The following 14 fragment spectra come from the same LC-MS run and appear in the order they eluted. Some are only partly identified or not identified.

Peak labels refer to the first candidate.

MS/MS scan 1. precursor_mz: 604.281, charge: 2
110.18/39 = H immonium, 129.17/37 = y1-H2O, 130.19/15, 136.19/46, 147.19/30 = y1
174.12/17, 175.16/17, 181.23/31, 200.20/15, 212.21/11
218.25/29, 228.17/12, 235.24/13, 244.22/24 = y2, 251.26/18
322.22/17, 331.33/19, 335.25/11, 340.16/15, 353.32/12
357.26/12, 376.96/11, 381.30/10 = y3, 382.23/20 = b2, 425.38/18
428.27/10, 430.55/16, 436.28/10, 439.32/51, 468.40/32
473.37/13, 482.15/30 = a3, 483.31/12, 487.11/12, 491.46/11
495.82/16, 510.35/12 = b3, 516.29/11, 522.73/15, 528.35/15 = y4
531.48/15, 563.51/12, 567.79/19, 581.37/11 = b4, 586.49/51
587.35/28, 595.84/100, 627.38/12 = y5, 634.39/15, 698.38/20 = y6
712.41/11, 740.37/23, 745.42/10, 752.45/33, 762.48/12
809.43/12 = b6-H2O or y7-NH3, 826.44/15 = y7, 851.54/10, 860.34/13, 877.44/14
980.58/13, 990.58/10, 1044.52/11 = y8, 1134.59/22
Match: YW(diox)QAVM(ox)HPK (0.90)

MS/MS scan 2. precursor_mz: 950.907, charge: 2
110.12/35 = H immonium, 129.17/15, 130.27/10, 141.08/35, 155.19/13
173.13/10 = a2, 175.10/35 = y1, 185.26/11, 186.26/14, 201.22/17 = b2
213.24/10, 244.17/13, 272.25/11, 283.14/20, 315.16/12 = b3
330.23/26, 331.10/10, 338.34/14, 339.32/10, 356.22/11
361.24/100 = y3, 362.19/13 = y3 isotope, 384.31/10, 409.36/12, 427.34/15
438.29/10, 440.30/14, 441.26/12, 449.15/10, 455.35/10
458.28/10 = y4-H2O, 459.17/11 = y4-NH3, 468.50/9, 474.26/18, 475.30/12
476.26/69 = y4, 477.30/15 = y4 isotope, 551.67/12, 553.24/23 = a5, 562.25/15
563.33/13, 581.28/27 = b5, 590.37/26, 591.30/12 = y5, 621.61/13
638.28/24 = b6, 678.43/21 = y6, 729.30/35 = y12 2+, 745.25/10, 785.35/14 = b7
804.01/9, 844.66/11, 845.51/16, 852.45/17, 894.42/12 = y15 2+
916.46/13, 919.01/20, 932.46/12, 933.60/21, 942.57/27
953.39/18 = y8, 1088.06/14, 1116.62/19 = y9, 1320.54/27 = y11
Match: ISNEHGFYFQSDN(deam)GER (0.95)

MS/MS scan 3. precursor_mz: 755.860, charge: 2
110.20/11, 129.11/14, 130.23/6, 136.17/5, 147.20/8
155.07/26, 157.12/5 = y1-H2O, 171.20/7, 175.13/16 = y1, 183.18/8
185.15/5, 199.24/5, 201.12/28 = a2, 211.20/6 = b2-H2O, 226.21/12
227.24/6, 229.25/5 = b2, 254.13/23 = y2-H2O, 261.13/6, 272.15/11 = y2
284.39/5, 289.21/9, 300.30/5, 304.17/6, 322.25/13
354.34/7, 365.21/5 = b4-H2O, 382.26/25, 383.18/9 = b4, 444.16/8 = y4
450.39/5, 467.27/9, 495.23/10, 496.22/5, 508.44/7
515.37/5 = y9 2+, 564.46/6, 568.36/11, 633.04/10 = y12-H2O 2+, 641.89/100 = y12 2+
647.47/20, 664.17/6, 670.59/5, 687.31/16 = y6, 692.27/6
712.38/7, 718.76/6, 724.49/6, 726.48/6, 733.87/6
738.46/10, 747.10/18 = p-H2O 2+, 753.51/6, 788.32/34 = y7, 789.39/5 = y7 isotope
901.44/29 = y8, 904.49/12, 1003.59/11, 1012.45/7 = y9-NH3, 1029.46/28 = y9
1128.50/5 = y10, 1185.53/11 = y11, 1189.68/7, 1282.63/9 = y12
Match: EVPGVQLTNEGDN(-nh3)R (0.45); EVPGVQLTN(-nh3)EGDNR (0.25); anything else (0.30)

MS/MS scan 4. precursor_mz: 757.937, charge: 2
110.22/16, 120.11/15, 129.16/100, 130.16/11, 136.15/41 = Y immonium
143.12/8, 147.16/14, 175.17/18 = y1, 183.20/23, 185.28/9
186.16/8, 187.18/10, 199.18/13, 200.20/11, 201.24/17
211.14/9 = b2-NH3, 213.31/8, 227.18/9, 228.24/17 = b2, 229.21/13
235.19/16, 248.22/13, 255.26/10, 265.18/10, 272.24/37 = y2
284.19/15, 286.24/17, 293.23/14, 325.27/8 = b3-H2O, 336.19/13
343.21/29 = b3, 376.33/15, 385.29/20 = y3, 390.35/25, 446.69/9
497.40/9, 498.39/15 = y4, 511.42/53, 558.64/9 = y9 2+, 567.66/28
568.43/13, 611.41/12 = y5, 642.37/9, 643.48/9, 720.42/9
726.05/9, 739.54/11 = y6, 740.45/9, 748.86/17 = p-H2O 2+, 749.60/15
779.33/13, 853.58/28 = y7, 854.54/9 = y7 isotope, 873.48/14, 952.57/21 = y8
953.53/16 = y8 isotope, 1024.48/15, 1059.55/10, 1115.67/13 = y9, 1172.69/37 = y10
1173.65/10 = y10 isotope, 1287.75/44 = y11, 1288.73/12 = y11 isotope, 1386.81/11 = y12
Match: KVN(deam)GYVNQLLLPR (0.95)

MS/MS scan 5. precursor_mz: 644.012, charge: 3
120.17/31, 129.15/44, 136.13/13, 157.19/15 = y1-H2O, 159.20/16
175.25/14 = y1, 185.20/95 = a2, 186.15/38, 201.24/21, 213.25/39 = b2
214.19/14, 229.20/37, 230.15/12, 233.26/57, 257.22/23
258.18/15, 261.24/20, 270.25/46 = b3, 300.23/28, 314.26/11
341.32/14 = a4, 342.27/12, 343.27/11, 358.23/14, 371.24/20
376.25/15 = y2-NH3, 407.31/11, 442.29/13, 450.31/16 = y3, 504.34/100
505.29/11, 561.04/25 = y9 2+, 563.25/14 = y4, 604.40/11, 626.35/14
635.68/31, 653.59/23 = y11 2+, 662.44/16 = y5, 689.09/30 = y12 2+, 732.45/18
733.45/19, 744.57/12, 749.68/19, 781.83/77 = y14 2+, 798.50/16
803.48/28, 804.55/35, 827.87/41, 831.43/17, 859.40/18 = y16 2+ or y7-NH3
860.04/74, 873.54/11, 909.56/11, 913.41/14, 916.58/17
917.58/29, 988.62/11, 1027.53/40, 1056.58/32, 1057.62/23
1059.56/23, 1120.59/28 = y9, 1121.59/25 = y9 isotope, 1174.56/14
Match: IVGVGQAGKPM(ox)VDVIGW(diox)R (0.90)

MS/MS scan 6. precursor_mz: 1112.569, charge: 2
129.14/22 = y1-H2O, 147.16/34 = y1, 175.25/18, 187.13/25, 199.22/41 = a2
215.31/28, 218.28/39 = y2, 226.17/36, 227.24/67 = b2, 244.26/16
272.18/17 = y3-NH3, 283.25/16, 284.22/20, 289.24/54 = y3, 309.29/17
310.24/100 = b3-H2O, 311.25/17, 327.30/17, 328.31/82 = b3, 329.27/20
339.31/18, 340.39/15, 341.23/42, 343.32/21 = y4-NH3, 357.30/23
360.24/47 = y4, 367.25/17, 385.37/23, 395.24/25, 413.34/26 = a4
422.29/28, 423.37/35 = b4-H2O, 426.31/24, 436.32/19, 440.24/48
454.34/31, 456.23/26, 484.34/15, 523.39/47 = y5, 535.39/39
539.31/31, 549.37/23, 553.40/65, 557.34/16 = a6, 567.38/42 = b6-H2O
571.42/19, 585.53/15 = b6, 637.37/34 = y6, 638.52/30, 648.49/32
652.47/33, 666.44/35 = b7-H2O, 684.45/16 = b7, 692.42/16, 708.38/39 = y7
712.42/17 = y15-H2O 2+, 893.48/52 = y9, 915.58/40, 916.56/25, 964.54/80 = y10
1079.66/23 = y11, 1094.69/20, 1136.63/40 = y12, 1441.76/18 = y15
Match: IITIGSVVGTM(ox)GN(deam)AGQANYAAAK (0.95)

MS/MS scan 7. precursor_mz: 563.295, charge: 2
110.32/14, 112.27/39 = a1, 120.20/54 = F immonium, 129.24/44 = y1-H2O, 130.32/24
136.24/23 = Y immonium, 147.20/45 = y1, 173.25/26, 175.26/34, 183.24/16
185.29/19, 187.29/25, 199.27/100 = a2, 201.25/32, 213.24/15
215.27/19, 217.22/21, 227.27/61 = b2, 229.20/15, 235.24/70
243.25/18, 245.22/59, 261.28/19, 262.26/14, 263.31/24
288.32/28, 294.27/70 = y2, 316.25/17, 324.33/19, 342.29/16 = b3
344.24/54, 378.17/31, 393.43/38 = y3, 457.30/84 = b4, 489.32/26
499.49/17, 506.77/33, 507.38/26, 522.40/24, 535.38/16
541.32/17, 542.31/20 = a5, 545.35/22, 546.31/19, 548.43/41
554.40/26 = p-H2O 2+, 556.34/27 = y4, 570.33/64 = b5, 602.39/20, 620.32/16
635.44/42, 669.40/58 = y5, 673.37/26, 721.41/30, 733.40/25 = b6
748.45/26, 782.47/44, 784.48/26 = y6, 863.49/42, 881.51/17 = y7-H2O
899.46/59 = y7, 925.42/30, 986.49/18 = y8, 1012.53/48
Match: (+26)-ISDDLYVFK (0.65); anything else (0.35)

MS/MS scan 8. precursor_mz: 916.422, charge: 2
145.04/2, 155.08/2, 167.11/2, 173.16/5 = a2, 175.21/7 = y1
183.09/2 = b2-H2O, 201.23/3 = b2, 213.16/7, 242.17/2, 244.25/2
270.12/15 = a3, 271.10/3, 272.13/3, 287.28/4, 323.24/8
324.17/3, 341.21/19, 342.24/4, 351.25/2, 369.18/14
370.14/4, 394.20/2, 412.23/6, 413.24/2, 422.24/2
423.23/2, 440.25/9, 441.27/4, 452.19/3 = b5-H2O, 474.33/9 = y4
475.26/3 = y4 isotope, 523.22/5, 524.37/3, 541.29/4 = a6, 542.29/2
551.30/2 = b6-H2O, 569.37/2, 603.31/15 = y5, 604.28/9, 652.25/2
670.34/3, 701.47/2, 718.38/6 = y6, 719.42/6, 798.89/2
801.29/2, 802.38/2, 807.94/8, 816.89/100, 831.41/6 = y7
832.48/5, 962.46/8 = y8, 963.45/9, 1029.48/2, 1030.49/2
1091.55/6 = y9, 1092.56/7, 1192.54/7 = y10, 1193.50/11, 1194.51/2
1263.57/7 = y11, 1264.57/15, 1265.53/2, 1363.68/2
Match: EAPN(deam)GVATEMLDEGLER (0.90)

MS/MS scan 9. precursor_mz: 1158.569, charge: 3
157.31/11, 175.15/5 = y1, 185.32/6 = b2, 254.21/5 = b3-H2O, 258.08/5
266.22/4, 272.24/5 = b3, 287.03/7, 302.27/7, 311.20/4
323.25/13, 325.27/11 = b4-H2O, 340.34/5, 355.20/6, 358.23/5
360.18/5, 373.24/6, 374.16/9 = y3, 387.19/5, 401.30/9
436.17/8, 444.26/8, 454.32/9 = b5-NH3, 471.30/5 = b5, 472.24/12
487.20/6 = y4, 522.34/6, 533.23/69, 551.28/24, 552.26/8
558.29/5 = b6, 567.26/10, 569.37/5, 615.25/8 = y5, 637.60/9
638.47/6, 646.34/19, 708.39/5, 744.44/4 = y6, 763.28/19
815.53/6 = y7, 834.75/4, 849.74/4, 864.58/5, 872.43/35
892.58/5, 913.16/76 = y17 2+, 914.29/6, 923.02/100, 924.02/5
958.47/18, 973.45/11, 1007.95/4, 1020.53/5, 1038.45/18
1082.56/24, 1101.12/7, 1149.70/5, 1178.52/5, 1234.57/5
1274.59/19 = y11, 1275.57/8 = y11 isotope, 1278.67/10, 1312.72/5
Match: ALSAQSAQALADHQQQPPAGLDPTC(cam)TAEQLAQR picked at isotope +1 (0.90)

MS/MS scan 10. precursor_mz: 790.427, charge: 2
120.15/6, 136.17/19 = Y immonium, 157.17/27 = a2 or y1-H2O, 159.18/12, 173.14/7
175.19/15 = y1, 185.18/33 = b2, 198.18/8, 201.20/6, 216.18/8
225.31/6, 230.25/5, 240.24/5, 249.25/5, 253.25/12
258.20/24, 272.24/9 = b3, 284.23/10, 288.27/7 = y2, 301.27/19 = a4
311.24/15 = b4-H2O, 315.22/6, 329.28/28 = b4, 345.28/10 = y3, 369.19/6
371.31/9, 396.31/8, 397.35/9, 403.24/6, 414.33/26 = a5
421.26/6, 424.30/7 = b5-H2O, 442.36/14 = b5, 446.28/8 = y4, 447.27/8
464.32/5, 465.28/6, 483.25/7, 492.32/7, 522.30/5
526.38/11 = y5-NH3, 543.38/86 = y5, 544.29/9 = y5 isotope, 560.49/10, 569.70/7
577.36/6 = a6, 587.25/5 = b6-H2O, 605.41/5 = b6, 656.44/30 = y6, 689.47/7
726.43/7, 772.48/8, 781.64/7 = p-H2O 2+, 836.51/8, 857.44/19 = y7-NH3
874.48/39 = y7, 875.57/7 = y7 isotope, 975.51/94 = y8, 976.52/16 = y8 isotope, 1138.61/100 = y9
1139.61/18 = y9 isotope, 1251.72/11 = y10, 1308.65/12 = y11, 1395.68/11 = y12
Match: LASGLYTW(diox)LPTGLR (0.90)

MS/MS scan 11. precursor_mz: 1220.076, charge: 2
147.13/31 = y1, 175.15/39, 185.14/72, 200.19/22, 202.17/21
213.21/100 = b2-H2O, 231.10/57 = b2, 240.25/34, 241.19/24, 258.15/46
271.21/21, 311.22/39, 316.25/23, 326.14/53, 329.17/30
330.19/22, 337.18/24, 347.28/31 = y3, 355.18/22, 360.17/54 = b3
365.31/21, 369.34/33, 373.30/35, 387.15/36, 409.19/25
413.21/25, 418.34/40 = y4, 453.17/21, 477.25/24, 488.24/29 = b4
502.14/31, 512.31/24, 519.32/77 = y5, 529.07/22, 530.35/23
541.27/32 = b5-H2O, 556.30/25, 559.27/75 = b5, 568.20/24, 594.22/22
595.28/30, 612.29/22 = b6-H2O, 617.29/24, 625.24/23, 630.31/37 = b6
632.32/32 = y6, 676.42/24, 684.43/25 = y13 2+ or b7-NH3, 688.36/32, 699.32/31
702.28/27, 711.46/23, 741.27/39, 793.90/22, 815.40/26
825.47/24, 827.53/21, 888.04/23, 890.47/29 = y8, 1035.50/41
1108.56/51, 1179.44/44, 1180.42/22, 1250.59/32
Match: TEEQAAALEETAASM(ox)EQ(deam)LTATVK (0.35); anything else (0.65)

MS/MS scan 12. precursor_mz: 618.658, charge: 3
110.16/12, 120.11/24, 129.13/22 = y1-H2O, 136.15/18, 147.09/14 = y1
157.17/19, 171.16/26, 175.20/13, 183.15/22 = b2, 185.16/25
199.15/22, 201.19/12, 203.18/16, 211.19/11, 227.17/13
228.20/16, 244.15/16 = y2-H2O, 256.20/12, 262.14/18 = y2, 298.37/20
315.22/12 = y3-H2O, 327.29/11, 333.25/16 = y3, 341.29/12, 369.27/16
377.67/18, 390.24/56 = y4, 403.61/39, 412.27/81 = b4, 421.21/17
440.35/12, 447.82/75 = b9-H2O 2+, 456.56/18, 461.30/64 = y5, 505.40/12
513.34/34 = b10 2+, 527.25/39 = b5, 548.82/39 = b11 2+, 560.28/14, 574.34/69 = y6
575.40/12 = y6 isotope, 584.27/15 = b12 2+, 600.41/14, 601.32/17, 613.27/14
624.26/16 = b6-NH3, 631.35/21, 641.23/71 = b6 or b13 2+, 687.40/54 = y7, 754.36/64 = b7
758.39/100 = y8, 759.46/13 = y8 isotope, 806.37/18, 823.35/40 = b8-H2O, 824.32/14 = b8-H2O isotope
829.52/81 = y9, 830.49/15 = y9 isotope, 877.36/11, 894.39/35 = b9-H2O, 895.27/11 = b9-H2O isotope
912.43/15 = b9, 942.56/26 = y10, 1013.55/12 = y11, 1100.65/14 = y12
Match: (+26)-VGDNDNLSALAAILAGADK (0.50); anything else (0.50)

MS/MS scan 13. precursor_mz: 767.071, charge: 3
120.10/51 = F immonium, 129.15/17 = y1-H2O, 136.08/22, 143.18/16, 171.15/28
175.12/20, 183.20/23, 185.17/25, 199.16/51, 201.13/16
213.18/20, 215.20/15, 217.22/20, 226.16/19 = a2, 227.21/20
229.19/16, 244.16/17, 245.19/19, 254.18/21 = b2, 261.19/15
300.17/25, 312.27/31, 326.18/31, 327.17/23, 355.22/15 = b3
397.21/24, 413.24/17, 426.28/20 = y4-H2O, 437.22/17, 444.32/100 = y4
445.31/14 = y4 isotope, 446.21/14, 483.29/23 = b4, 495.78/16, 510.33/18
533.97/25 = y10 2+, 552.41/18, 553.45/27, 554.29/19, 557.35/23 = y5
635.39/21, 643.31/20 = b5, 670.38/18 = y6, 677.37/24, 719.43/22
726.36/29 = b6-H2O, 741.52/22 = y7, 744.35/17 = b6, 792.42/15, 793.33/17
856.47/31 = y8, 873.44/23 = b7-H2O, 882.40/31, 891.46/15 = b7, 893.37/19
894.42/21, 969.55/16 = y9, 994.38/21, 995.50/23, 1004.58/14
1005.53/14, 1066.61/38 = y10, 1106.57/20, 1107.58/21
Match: (+26)-INTQC(cam)TFVENPLDALIPSLK (0.90)

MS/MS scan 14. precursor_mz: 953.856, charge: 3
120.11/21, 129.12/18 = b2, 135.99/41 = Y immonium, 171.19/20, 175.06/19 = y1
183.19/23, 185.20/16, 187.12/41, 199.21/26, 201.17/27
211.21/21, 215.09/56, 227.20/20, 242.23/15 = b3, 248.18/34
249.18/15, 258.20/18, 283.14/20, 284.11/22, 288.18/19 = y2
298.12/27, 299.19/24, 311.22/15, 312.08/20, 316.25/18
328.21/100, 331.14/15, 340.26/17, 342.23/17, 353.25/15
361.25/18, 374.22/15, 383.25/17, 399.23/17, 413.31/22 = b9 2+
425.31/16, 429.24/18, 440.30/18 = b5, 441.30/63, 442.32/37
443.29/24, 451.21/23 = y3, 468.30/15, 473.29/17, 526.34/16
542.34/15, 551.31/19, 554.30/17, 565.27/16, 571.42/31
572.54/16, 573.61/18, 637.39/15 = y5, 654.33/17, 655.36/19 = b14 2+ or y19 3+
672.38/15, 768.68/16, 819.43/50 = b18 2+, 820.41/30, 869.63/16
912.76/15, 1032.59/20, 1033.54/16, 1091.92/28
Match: GAIVVGKVTAVDAKGATVELADGVEGYLR picked at isotope +1 (0.35); anything else (0.65)

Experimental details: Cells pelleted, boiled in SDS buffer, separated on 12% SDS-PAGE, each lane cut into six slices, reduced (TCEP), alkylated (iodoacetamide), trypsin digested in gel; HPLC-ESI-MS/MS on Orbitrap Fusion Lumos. Recorded for this sample: organism: Salmonella enterica serovar Typhimurium; material: cells; medium: M9CA medium with glucose. The proteins had been digested by trypsin. MS/MS acquired on Orbitrap Fusion Lumos. Fragment tolerance: 0.5 m/z.